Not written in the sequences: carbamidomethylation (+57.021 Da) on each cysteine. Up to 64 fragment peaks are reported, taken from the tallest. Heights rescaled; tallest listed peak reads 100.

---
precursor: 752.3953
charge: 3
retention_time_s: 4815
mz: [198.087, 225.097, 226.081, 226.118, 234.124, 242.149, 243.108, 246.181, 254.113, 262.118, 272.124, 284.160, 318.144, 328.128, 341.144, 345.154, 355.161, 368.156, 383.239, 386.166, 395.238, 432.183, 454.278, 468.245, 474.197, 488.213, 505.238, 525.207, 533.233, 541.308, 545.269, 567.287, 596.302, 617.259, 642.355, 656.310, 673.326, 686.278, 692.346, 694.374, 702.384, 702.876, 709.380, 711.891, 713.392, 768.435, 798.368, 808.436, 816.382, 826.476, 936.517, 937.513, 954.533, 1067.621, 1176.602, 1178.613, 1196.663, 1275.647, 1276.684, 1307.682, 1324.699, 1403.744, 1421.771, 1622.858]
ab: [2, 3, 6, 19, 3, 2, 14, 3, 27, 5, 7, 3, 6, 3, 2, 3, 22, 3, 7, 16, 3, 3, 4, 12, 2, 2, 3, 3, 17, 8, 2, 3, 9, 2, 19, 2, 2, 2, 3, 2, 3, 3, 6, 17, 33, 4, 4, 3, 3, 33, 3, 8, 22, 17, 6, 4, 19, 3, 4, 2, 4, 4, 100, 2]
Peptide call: (+42.01)-TQNFTSLPQELQLATSAHVK
Chance of being right: 0.99
Modifications: acetylation on the N-terminus
Elemental formula: C99H159N27O33
Precursor mass error: +2.1 ppm
Backbone bonds with an ion: 14 of 19
From protein: Geranylgeranyl transferase type-2 subunit beta (SMACR_08042, A0A8S8ZRU4)
Protein positions: 2-21
Protein's organism: Sordaria macrospora
Precursor neutral mass: 2254.164 Da
Ion assignments: internal-PQ (226.118); internal-NF-CO (234.124); internal-LQ (242.149); internal-QN (243.108); y2 (246.181); b2-H2O (254.113); internal-NF (262.118); b2 (272.124); internal-PQE (355.161); b3-H2O (368.156); y3 (383.239); b3 (386.166); y4 (454.278); internal-LPQE (468.245); a4 (505.238); b4 (533.233); y5 (541.308); internal-PQELQ (596.302); b5-NH3 (617.259); y6 (642.355); y13-H2O^2 (702.384); y13-NH3^2 (702.876); y7 (713.392); b7-H2O (816.382); y8 (826.476); y9-H2O (936.517); y9-NH3 (937.513); y9 (954.533); y10 (1067.621); y11 (1196.663); y12-NH3 (1307.682); y13-H2O (1403.744); y13 (1421.771)

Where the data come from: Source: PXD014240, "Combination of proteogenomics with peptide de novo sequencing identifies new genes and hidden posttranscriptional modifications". Sample origin: Sordaria macrospora. Experimental condition: strain: R19027 (wild type); genotype: wild type; genome: PRJNA391581; material: mycelium; time: 7 days; medium: BMM liquid medium; method: trypsin digestion, pH 8. Protease used: trypsin.